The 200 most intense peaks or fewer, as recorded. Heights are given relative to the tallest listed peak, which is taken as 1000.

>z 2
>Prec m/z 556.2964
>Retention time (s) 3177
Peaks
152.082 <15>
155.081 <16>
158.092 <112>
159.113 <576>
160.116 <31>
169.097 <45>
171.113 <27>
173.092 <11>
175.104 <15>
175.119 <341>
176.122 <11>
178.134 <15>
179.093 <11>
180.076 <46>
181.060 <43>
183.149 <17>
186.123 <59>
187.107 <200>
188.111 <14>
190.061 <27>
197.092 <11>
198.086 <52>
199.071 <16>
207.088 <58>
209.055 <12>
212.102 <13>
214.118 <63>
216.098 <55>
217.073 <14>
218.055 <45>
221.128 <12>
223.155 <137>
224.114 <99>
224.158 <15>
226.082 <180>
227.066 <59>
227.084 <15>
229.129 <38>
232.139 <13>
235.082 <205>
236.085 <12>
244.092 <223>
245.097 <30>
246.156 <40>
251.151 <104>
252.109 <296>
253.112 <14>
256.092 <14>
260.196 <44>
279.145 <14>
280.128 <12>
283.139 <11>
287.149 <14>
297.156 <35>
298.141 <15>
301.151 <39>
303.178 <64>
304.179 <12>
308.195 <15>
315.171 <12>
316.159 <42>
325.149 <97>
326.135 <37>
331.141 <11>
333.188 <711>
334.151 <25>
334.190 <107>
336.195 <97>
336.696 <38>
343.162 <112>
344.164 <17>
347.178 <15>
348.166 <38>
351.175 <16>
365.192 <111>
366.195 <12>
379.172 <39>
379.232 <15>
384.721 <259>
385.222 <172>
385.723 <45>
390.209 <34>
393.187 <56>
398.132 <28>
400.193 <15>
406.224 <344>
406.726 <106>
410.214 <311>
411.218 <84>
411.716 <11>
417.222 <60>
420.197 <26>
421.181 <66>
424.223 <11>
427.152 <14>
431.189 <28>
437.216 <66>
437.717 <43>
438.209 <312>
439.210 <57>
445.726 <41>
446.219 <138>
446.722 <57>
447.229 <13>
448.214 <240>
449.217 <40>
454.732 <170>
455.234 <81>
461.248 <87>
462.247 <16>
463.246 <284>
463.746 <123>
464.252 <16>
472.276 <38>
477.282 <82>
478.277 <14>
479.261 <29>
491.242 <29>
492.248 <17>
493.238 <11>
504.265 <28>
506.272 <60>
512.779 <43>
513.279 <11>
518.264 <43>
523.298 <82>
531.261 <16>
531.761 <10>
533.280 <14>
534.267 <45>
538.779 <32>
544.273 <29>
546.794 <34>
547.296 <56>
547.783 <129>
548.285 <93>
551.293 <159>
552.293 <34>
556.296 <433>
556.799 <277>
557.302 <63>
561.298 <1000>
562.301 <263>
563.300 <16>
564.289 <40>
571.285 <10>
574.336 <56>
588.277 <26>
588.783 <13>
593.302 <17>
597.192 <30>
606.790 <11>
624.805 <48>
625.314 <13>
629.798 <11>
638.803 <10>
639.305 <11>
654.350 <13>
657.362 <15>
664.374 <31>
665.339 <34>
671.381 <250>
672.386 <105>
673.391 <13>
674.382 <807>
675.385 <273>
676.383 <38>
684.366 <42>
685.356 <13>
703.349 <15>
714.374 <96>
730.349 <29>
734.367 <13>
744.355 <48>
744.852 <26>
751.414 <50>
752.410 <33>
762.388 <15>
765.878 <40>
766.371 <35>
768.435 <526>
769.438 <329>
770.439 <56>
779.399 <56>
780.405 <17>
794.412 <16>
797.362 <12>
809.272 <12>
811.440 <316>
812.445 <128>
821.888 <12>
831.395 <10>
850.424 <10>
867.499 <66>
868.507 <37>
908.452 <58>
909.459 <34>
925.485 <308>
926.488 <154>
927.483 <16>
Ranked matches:
- SVNHILDSAR: very high
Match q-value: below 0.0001; Neutral mass: 1110.578 Da; Order not fixed by the main ion series: none
What each peak is: 158.092 -> y1-NH3, 159.113 -> a2, 160.116 -> a2 M+1, 169.097 -> b2-H2O, 175.119 -> y1, 176.122 -> y1 M+1, 186.123 -> int(VN-CO), 187.107 -> b2, 188.111 -> b2 M+1, 214.118 -> int(VN), 223.155 -> int(HI-CO), 224.114 -> int(NH-CO), 224.158 -> int(HI-CO) M+1, 229.129 -> y2-NH3, 246.156 -> y2, 251.151 -> int(HI), 252.109 -> int(NH), 253.112 -> int(NH) M+1, 283.139 -> b3-H2O, 301.151 -> b3, 316.159 -> y3-NH3, 333.188 -> y3, 334.190 -> y3 M+1, 351.175 -> int(VNH), 365.192 -> int(NHI), 366.195 -> int(NHI) M+1, 390.209 -> b7(2+), 406.224 -> y7(2+), 406.726 -> y7(2+) M+1, 410.214 -> a4, 411.218 -> a4 M+1, 420.197 -> b4-H2O, 421.181 -> b4-NH3, 431.189 -> y4-NH3, 438.209 -> b4, 439.210 -> b4 M+1, 448.214 -> y4, 449.217 -> y4 M+1, 454.732 -> y8-NH3(2+), 455.234 -> y8-NH3(2+) M+1, 463.246 -> y8(2+), 463.746 -> y8(2+) M+1, 464.252 -> y8(2+) M+2, 478.277 -> int(NHIL), 479.261 -> int(HILD), 504.265 -> y9-NH3(2+), 512.779 -> y9(2+), 513.279 -> y9(2+) M+1, 523.298 -> a5, 533.280 -> b5-H2O, 534.267 -> b5-NH3, 544.273 -> y5-NH3, 547.783 -> precursor-NH3(2+), 548.285 -> precursor-NH3(2+) M+1, 551.293 -> b5, 552.293 -> b5 M+1, 556.296 -> precursor(2+), 556.799 -> precursor(2+) M+1, 557.302 -> precursor(2+) M+2, 561.298 -> y5, 562.301 -> y5 M+1, 563.300 -> y5 M+2, 664.374 -> b6, 674.382 -> y6, 675.385 -> y6 M+1, 676.383 -> y6 M+2, 751.414 -> a7, 779.399 -> b7, 780.405 -> b7 M+1, 794.412 -> y7-NH3, 811.440 -> y7, 812.445 -> y7 M+1, 908.452 -> y8-NH3, 909.459 -> y8-NH3 M+1, 925.485 -> y8, 926.488 -> y8 M+1, 927.483 -> y8 M+2
Probable second peptide in the scan: FRAQAESRDNTPGGATFNGAR [z=4] - 303.178 -> y3, 417.222 -> y4, 564.289 -> y5, 665.339 -> y6, 703.349 -> b6

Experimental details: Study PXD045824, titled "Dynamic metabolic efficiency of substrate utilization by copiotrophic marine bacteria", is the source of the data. Species in the dataset: Alteromonas macleodii and Ruegeria pomeroyi DSS-3. Proteolysis: trypsin. Acquired on Orbitrap Fusion.